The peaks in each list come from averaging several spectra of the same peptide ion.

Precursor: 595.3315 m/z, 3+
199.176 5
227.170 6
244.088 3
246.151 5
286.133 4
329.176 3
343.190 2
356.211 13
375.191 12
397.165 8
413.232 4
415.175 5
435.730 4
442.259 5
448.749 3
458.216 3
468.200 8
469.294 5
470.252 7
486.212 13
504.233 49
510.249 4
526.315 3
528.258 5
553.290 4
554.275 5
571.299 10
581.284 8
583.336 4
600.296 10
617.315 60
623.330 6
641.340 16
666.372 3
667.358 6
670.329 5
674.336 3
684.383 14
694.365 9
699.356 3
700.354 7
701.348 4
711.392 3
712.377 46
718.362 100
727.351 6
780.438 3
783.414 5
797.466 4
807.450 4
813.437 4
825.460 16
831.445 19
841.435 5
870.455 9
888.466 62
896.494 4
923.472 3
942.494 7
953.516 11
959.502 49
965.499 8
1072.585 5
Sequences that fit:
1. ILELGDAIAGLTLEEAR 0.99
PTMs: none; Calculated mass: 1782.9727 Da; Share of listed intensity explained: 78%; Cleavages seen: 14 of 16; Order not shown by the fragments: A16-R17
Peak identities:
199.176 5 a2
227.170 6 b2
244.088 3 int GDA
246.151 5 y2
286.133 4 int LGD
329.176 3 unknown
343.190 2 int AGLT
356.211 13 b3
375.191 12 y3
397.165 8 unknown
413.232 4 int LELG
415.175 5 int ELGD
435.730 4 y8-H2O++
442.259 5 unknown
448.749 3 unknown
458.216 3 unknown
468.200 8 unknown
469.294 5 b4
470.252 7 unknown
486.212 13 unknown
504.233 49 y4
510.249 4 unknown
526.315 3 b5
528.258 5 unknown
553.290 4 unknown
554.275 5 unknown
571.299 10 unknown
581.284 8 unknown
583.336 4 unknown
600.296 10 unknown
617.315 60 y5
623.330 6 b6-H2O
641.340 16 b6
666.372 3 unknown
667.358 6 unknown
670.329 5 unknown
674.336 3 unknown
684.383 14 a7
694.365 9 b7-H2O
699.356 3 unknown
700.354 7 y6-H2O
701.348 4 y6-H2O isotope
711.392 3 unknown
712.377 46 b7
718.362 100 y6
727.351 6 unknown
780.438 3 unknown
783.414 5 unknown
797.466 4 a8
807.450 4 b8-H2O
813.437 4 y7-H2O
825.460 16 b8
831.445 19 y7
841.435 5 unknown
870.455 9 y8-H2O
888.466 62 y8
896.494 4 b9
923.472 3 unknown
942.494 7 unknown
953.516 11 b10
959.502 49 y9
965.499 8 unknown
1072.585 5 y10

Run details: Material from Zea mays was analysed. These are CID spectra.